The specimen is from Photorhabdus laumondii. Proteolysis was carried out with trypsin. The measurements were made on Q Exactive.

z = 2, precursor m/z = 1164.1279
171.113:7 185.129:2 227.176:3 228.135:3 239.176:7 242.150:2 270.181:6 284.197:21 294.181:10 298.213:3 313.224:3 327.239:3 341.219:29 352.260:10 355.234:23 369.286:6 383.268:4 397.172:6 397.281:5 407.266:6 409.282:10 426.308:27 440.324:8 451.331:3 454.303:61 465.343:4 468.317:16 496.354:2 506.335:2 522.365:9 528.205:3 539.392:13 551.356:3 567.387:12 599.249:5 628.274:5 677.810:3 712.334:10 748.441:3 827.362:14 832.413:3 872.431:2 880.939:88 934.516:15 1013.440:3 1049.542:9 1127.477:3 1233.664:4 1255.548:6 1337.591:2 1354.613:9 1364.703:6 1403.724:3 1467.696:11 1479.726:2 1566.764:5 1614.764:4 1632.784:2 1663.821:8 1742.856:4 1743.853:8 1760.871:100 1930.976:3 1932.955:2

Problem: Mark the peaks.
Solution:
1760.87: y15
880.94: y15^2
454.30: b5
341.22: internal QVI
426.31: a5
355.23: internal ALLG
284.20: b3
934.52: y7
539.39: a6
567.39: b6
294.18: y2
1049.54: y8
1743.85: y15-NH3
1663.82: y14
171.11: b2
1364.70: y11
369.29: a4
407.27: y3
397.17: internal PPSD
397.28: b4
599.25: internal PPSDMA
1566.76: y13
1742.86: y15-H2O
1233.66: y10
1930.98: y17
748.44: y6
832.41: y14^2
228.14: internal QV
298.21: internal ALL
528.21: internal PPSDM
227.18: internal LL
506.34: y4
872.43: y15-NH3^2
1479.73: y12
185.13: internal AL

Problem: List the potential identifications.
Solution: VALLGIPPSDMAIDWNQVIFK (0.99)

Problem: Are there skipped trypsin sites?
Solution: Count: 0.